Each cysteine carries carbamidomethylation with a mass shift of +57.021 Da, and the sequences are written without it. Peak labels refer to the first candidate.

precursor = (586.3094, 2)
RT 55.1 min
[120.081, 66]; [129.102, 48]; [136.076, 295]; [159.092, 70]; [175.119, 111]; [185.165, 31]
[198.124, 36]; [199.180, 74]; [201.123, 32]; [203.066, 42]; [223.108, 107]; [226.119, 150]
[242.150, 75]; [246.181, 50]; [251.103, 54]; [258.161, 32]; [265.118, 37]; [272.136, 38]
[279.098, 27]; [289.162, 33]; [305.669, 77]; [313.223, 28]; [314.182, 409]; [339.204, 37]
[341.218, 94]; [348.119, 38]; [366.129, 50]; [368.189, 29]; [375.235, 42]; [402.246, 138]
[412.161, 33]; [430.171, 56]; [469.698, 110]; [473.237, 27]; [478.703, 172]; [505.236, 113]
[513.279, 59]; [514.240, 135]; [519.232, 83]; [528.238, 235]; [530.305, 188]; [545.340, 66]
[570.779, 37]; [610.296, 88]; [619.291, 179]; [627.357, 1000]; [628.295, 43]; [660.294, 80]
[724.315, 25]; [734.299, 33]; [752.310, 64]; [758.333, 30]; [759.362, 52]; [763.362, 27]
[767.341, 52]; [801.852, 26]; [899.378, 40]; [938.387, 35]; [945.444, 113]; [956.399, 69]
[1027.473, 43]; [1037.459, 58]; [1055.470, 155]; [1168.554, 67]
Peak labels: 175.119 y1 +R, 660.294 y6, 759.362 y7 +V, 945.444 y8 +W, 199.180 a2, 159.092 imm W
Best candidate: IIWVADDSPR - 0.90
Modifications: none
Chemical formula: C53H82N14O16
Error: +0.8 ppm
Observed mass: 1170.604 Da
Residues the ladder does not order: A5-P9

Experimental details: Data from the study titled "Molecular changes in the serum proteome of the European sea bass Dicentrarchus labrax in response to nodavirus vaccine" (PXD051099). Taxonomy: Dicentrarchus labrax. Sample details: material: blood serum. Proteolysis was carried out with trypsin. Acquired on Orbitrap Exploris 480.